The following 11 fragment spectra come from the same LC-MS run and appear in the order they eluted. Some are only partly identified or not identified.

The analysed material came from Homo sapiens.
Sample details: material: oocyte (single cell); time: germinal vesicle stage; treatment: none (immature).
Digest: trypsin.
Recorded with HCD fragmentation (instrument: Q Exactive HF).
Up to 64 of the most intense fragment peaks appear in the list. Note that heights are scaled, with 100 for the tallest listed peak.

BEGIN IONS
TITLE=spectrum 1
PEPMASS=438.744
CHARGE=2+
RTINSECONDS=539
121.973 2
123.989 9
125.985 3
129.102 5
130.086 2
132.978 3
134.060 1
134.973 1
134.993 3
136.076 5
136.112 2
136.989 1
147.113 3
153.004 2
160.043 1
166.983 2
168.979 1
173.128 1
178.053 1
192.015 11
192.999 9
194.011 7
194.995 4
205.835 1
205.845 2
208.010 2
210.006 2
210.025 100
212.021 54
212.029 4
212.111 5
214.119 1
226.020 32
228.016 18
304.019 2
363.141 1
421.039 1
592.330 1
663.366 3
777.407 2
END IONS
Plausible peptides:
1. VNASASSLK (very likely, 90%)
Elemental formula: C36H65N11O14
Theoretical neutral mass: 875.4712 Da
Source protein: Fascin (FSCN1, Q16658)
Measured neutral mass: 875.473 Da
Order not shown by the fragments: S4-L8
Peak assignments: 129.102 = y1-H2O | 130.086 = y1-NH3 | 147.113 = y1 | 214.119 = b2 | 592.330 = y6 | 663.366 = y7 | 777.407 = y8

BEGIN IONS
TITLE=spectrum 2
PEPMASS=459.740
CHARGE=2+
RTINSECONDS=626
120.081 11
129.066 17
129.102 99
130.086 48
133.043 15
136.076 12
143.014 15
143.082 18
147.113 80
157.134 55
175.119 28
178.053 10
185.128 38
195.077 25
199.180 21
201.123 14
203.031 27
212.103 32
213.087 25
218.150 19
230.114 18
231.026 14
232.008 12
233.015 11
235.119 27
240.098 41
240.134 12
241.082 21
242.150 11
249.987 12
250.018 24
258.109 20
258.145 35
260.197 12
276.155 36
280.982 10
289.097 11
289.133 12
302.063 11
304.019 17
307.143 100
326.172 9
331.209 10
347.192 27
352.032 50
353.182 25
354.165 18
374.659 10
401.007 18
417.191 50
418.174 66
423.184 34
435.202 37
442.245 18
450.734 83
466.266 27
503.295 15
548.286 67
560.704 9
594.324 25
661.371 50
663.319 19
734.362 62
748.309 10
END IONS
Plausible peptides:
1. QELLQC[+57.0215]K (near certain, 99%)
Elemental formula: C38H67N11O13S
Theoretical neutral mass: 917.4641 Da
Source protein: NACHT, LRR and PYD domains-containing protein 7 (NLRP7, Q8WX94)
Measured neutral mass: 917.465 Da
Order not shown by the fragments: Q1-E2
Peak assignments: 129.102 = y1-H2O | 130.086 = y1-NH3 | 133.043 = Imm-C(cam) | 147.113 = y1 | 230.114 = a2 | 240.098 = b2-H2O | 241.082 = b2-NH3 | 258.109 = b2 | 289.133 = y2-H2O | 307.143 = y2 | 353.182 = b3-H2O | 354.165 = b3-NH3 | 417.191 = y3-H2O | 418.174 = y3-NH3 | 435.202 = y3 | 450.734 = precursor-H2O^2 | 466.266 = b4-H2O | 548.286 = y4 | 594.324 = b5-H2O | 661.371 = y5

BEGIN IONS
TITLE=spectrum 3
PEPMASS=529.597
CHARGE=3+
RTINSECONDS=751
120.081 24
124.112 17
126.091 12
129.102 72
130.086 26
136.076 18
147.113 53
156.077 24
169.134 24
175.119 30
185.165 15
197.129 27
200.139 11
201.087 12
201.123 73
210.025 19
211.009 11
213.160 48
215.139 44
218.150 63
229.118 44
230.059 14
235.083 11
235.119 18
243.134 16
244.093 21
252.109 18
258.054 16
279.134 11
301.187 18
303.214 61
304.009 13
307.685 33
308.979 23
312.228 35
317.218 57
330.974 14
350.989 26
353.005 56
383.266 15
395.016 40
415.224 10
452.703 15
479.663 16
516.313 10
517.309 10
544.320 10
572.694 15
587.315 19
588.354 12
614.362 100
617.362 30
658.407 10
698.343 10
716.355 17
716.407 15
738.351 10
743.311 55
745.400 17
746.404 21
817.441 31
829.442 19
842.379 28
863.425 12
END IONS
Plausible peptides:
1. NHGGYVDVMPVDKR (near certain, 99%)
Elemental formula: C68H107N21O21S
Theoretical neutral mass: 1585.7671 Da
Source protein: Cysteine-rich secretory protein LCCL domain-containing 1 (CRISPLD1, Q9H336)
Measured neutral mass: 1585.769 Da
Order not shown by the fragments: N1-H2, G3-D7, V11-D12
Peak assignments: 136.076 = Imm-Y | 175.119 = y1 | 235.083 = b2-NH3 | 252.109 = b2 | 303.214 = y2 | 307.685 = y5^2 | 517.309 = y4 | 614.362 = y5 | 743.311 = b7 | 745.400 = y6 | 842.379 = b8
Probably co-isolated: ELAETLQQK (2+), giving 147.113 = y1 | 243.134 = b2 | 516.313 = y4 | 617.362 = y5 | 746.404 = y6 | 817.441 = y7

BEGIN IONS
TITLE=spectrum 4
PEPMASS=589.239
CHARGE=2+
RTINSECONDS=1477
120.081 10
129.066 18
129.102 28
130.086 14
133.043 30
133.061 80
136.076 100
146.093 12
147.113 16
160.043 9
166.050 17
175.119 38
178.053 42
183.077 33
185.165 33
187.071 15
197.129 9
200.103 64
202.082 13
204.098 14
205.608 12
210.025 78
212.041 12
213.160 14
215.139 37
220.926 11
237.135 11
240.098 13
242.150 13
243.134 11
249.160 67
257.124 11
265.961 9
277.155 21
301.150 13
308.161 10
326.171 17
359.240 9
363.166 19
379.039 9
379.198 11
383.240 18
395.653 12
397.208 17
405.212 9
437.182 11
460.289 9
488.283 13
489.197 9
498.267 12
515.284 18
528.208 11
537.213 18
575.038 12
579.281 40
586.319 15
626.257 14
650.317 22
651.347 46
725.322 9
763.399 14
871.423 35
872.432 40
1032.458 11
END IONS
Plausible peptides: not identified
Measured neutral mass: 1176.463 Da

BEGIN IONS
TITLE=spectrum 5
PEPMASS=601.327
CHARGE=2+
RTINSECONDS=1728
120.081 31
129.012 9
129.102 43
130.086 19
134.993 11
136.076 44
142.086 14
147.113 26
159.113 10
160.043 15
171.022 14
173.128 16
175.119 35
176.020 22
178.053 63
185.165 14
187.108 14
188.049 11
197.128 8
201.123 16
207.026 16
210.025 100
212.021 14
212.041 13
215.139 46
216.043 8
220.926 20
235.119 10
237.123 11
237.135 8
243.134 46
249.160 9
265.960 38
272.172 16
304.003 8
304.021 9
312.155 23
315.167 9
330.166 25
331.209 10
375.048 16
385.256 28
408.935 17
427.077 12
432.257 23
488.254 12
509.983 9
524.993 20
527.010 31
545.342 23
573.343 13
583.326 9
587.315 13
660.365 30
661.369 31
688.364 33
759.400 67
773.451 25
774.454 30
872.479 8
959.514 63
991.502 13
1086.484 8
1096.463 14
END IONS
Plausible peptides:
1. LESIATSDIPR (near certain, 99%)
Elemental formula: C51H88N14O19
Theoretical neutral mass: 1200.6350 Da
Source protein: DNA polymerase subunit gamma-1 (POLG, P54098)
Measured neutral mass: 1200.639 Da
Order not shown by the fragments: L1-E2, S7-D8
Peak assignments: 175.119 = y1 | 215.139 = a2 | 243.134 = b2 | 272.172 = y2 | 312.155 = b3-H2O | 330.166 = b3 | 385.256 = y3 | 587.315 = y5 | 688.364 = y6 | 759.400 = y7 | 872.479 = y8 | 959.514 = y9

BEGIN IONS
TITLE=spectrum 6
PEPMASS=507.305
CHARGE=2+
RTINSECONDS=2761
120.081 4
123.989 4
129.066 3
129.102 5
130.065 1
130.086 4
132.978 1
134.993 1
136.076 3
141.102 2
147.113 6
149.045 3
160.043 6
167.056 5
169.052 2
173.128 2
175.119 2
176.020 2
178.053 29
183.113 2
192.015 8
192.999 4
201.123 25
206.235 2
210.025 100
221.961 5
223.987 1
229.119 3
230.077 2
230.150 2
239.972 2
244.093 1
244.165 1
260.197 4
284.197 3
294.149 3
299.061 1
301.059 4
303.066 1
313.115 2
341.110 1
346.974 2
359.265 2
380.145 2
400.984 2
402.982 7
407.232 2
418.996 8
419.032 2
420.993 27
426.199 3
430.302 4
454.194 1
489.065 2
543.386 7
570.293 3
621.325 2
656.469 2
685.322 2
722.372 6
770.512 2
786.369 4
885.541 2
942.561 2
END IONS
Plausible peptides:
1. AGDNILAVLK (very likely, 90%)
Elemental formula: C45H80N12O14
Theoretical neutral mass: 1012.5917 Da
Source protein: Endoplasmic reticulum metallopeptidase 1 (ERMP1, Q7Z2K6)
Measured neutral mass: 1012.595 Da
Order not shown by the fragments: none
Peak assignments: 129.066 = b2 | 129.102 = y1-H2O | 130.086 = y1-NH3 | 147.113 = y1 | 244.093 = b3 | 260.197 = y2 | 341.110 = b4-NH3 | 359.265 = y3 | 430.302 = y4 | 454.194 = b5-NH3 | 543.386 = y5 | 656.469 = y6 | 770.512 = y7 | 885.541 = y8 | 942.561 = y9

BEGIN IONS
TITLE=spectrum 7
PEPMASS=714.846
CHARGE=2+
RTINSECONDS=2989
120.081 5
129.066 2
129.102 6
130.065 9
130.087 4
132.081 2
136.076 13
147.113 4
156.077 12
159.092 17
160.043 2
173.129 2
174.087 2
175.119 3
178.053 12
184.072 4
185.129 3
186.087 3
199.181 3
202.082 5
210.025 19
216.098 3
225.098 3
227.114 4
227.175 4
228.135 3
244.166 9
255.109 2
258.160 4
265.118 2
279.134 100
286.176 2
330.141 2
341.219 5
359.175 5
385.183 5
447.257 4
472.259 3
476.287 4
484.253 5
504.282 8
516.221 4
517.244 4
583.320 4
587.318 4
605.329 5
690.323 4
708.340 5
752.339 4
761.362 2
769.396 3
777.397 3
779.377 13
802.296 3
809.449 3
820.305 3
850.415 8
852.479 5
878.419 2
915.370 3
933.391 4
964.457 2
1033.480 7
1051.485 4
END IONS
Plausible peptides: no reliable match
Measured neutral mass: 1427.677 Da

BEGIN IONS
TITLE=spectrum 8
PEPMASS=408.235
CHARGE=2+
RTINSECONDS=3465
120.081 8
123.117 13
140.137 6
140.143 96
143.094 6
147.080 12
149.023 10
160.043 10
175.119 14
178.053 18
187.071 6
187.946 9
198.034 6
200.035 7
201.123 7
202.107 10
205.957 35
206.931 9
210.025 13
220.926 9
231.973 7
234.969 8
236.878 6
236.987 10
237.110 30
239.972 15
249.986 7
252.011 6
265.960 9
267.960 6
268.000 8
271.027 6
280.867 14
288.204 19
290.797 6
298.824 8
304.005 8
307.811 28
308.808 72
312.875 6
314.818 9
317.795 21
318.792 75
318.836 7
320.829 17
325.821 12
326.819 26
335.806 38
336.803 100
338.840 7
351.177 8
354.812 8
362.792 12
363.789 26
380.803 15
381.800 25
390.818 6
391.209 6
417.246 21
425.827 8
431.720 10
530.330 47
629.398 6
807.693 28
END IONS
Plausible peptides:
1. DAVIEIR (very likely, 90%)
Elemental formula: C35H62N10O12
Theoretical neutral mass: 814.4549 Da
Source protein: Leucine-rich repeat-containing protein 49 (LRRC49, Q8IUZ0)
Measured neutral mass: 814.455 Da
Order not shown by the fragments: D1-A2
Peak assignments: 175.119 = y1 | 187.071 = b2 | 288.204 = y2 | 417.246 = y3 | 530.330 = y4 | 629.398 = y5

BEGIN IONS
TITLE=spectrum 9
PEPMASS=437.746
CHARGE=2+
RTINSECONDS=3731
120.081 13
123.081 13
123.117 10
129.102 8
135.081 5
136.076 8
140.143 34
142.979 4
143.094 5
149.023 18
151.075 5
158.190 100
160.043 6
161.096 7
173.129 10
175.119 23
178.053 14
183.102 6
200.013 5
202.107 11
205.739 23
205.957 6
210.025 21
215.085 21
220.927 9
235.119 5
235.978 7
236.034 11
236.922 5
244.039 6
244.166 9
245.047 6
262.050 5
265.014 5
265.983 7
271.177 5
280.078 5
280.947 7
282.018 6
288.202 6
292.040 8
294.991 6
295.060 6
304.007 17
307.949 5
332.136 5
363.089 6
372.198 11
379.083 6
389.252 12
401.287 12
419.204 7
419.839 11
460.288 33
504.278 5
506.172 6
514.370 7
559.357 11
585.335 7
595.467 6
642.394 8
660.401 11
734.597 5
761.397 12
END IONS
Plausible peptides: not identified
Measured neutral mass: 873.477 Da

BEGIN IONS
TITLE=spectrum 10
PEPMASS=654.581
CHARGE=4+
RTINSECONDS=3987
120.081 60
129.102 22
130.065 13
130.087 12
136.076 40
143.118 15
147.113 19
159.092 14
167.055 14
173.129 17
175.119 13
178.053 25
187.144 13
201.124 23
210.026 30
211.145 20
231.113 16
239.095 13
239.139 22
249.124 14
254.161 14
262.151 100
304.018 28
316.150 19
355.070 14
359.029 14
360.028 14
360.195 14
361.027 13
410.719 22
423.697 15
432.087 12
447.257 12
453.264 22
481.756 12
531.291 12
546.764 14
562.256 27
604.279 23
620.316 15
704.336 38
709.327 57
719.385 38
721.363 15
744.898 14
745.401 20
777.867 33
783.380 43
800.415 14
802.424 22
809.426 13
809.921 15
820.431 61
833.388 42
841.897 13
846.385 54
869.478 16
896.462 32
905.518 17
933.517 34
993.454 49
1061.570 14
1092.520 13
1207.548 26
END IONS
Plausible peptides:
1. VPRPGPDTLQFTVDVFHFANDSR (near certain, 99%)
Elemental formula: C118H175N33O35
Theoretical neutral mass: 2614.2928 Da
Measured neutral mass: 2614.295 Da
Order not shown by the fragments: V1-D7, T12-V13, A19-D21
Peak assignments: 120.081 = Imm-F | 173.129 = internal-TV-CO | 175.119 = y1 | 201.124 = internal-TV | 231.113 = internal-FT-H2O | 249.124 = internal-FT | 254.161 = internal-PR | 262.151 = y2 | 316.150 = internal-TVD | 360.195 = b7^2 | 410.719 = b8^2 | 423.697 = y7^2 | 531.291 = b10^2 | 546.764 = y9^2 | 562.256 = y5 | 604.279 = y10^2 | 620.316 = internal-PRPGPD | 704.336 = y12^2 | 709.327 = y6 | 719.385 = b7 | 777.867 = y13^2 | 802.424 = b8-H2O | 820.431 = b8 | 833.388 = y14-NH3^2 | 841.897 = y14^2 | 846.385 = y7 | 905.518 = a9 | 933.517 = b9 | 993.454 = y8 | 1061.570 = b10 | 1092.520 = y9 | 1207.548 = y10

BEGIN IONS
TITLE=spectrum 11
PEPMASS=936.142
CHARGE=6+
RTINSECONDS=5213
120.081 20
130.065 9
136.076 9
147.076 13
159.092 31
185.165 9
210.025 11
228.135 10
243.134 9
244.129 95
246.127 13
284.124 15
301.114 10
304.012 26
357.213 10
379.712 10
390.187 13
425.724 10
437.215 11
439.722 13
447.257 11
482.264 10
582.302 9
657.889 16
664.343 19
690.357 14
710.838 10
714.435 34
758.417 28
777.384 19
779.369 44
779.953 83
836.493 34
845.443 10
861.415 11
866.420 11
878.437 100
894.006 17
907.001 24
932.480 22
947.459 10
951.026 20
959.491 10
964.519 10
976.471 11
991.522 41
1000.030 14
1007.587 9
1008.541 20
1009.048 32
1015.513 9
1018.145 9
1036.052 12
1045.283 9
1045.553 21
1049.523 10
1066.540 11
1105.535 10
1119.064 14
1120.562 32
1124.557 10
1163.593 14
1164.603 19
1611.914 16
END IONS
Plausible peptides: unidentified
Measured neutral mass: 5610.808 Da